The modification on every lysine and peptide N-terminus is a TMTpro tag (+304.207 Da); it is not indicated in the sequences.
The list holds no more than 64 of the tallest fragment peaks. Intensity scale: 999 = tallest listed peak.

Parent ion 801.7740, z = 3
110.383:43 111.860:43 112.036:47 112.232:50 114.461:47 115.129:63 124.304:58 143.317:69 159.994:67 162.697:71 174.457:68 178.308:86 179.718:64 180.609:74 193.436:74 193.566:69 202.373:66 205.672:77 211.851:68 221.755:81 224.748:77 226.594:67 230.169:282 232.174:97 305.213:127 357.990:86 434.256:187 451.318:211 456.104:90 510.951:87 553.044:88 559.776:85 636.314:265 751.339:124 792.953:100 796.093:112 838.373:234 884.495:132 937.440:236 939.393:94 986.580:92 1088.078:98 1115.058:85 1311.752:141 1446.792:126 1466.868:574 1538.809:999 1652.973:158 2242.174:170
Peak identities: y1 at 451.318 | y7 at 1466.868 | y9 at 1652.973 | y10++ at 884.495 | b1 at 434.256 | b3 at 636.314 | b4 at 751.339 | b5 at 838.373 | b6 at 937.440 | prec-NH3+++ at 796.093 | intact tag at 305.213
Call: ESN(deam)DSVPEVKEEK 0.98
Modifications: deamidation on N3
Share of listed intensity explained: 36%
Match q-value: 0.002
Precursor neutral mass: 2402.300 Da

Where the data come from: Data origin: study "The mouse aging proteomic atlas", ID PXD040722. The biological material was derived from Mus musculus. The sample: strain: C57BL/6J; genotype: wild type; mixed in run: ages 6, 15, 24 and 30 months. Protease used: trypsin. Mass spectrometer used: Orbitrap Fusion Lumos.